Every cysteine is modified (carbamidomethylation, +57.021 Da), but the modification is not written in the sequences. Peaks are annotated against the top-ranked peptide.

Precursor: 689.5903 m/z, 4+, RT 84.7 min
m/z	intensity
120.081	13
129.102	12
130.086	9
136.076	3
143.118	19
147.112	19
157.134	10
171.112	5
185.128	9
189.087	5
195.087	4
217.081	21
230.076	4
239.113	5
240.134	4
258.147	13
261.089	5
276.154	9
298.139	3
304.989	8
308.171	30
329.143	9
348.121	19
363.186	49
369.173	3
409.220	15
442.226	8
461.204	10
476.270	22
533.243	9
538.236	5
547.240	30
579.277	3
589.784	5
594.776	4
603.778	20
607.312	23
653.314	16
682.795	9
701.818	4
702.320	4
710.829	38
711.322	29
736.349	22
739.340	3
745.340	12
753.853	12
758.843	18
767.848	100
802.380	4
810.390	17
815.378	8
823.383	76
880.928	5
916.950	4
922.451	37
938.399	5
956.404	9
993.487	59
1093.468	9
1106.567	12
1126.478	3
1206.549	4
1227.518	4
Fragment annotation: none
Peptide call: unidentified

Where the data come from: In terms of species, the sample is from Mus musculus. Experimental condition: material: male germ cells; fraction: fraction 3. Digestion was done with trypsin. Instrument: Q Exactive HF (fragmentation by HCD).